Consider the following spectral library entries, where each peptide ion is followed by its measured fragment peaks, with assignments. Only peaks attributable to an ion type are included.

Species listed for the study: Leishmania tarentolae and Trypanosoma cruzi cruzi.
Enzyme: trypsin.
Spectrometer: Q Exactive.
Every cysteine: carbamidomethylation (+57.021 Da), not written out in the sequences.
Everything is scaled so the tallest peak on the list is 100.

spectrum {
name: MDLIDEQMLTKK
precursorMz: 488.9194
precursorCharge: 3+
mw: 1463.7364
       mz rel. int. Annotation
  101.071        10 immonium Q
  102.055         8 immonium E
  104.053       100 immonium M
  129.102        43    y1-H2O
  130.086         9    y1-NH3
  147.113        19        y1
  199.180        35 internal-LI-CO
  201.123        79 internal-DL-CO
  212.139         7 internal-TK-H2O
  217.083         5 internal-DE-CO
  219.079        23        a2
  227.176         7 internal-LI
  229.118        51 internal-DL
  230.149        19 internal-TK
  245.078         7 internal-DE
  247.074        41        b2
  258.107         4 internal-EQ
  275.207        19        y2
  342.201         9 internal-DLI
  358.161         5 internal-IDE
  360.158        15        b3
  365.717         5  y6-H2O++
  366.209         8  y6-NH3++
  373.134        15 internal-DEQ
  376.254        37        y3
  430.237        12  y7-H2O++
  471.329         6    y4-H2O
  486.219         5 internal-IDEQ
  496.756        20      y8++
  504.173         9 internal-DEQM
  553.300        27      y9++
  588.268         9        b5
  609.839        14     y10++
  620.381        30        y5
  667.358        21     y11++
  731.405        13    y6-NH3
  748.436        14        y6
  877.477        23        y7
  974.492         6    y8-H2O
  975.479         7    y8-NH3
  992.507        96        y8
 1105.587        29        y9
}
Confidence: 99%

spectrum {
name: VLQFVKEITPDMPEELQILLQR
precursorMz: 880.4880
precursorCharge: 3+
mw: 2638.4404
       mz rel. int. Annotation
  185.164         6        a2
  199.107        14 internal-TP
  213.087        34 internal-PD
  227.102        15 internal-PE
  242.148         7 internal-LQ
  303.176        17        y2
  341.218        13        b3
  356.146        22 internal-PEE
  416.263        29        y3
  441.234         7 internal-EITP
  469.231         8 internal-PEEL
  472.273         9 internal-KEIT
  488.285        13        b4
  529.345        34        y4
  587.354        14        b5
  597.292        10 internal-PEELQ
  619.857        29     y10++
  642.431        37        y5
  753.462         8    y6-NH3
  770.488        46        y6
  844.503        13        b7
  883.575        28        y7
  957.580        22        b8
 1012.616        24        y8
 1058.624        30        b9
 1141.668        17        y9
 1238.706       100       y10
 1270.713        11       b11
 1369.736        18       y11
 1401.746        26       b12
 1581.851        11       y13
}
Confidence: 99%

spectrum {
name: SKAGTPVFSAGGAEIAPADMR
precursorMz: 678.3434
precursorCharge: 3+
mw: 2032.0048
       mz rel. int. Annotation
  141.101         3 internal-AP-CO
  169.096         4 internal-AP
  169.133         8 internal-PV-CO
  175.118        10        y1
  186.087         5 internal-AGG
  197.128        11 internal-PV
  201.087         5 internal-AE
  216.134         6        b2
  258.109         3 internal-GAE
  284.124         6 internal-PAD
  295.141        32      y5++
  306.158        82        y2
  315.130         6 internal-GGAE
  330.659         6      y6++
  344.196         5        b4
  404.158         4    y3-NH3
  421.184         4        y3
  427.229         7    b5-H2O
  429.228         5  b9-H2O++
  445.240         9        b5
  492.222         8        y4
  502.265         6     b11++
  521.769         5 b12-H2O++
  530.774         6     b12++
  557.284         7 b13-H2O++
  572.247         7    y5-NH3
  589.275       100        y5
  641.361        13        b7
  660.311        81        y6
  773.395        51        y7
  788.432         4        b8
  884.422         5    y8-H2O
  902.435        22        y8
  973.469         6        y9
 1030.497        10       y10
 1060.537         7       b12
 1087.520        14       y11
 1131.578         8       b13
 1242.606         5   b14-H2O
 1260.615        23       b14
}
Confidence: 99%

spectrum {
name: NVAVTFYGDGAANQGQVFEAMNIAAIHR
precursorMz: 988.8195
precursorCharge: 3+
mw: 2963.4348
       mz rel. int. Annotation
  214.118        86        b2
  221.127         6 internal-TF-CO
  249.122         6 internal-TF
  254.149         7 internal-AVT-H2O
  257.160         7        a3
  267.143         5    b3-H2O
  268.128         9    b3-NH3
  272.159         6 internal-AVT
  285.155       100        b3
  312.176        37        y2
  384.224        19        b4
  425.261        17        y3
  467.262         7    b5-H2O
  485.271         7        b5
  496.299        24        y4
  567.335        42        y5
  614.328         9    b6-H2O
  632.332         5        b6
  680.418        14        y6
  794.460        27        y7
  899.954         9     y16++
  925.502        25        y8
  935.468         6     y17++
  990.991         4 y19-NH3++
  996.541        40        y9
  999.502        17     y19++
 1077.505         6   b11-H2O
 1085.524        27     y21++
 1125.581        31       y10
 1158.548         7 y22-NH3++
 1167.060        19     y22++
 1232.073         6 y23-NH3++
 1240.592         9     y23++
 1255.631         4   y11-NH3
 1272.651        78       y11
 1282.605         7 y24-NH3++
 1291.123        19     y24++
 1371.719        40       y12
 1376.158        10     y26++
 1499.771        13       y13
 1539.763         4   y14-NH3
 1556.803        45       y14
 1684.856        14       y15
 1798.882        18       y16
 1869.937        15       y17
 2170.023         4       y21
}
Confidence: 99%

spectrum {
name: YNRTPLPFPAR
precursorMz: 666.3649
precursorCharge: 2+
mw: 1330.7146
       mz rel. int. Annotation
  112.087        13 immonium R-NH3
  136.075        38 immonium Y
  157.108         8    y1-H2O
  175.119       100        y1
  278.114         8        b2
  326.183        61    y3-NH3
  343.208        18        y3
  417.188        18    b3-NH3
  421.727         7      b7++
  434.214        36        b3
  507.264        11        a4
  527.810        14      y9++
  535.261        11        b4
  570.306        10    y5-NH3
  584.833         7     y10++
  587.327        44        y5
  657.359        62 parent-H2O++
  745.399        29        b6
  797.464        76        y7
  898.512        51        y8
  961.529        22        a8
  989.514        45        b8
 1037.595         7    y9-NH3
 1157.606        24       b10
}
Confidence: 99%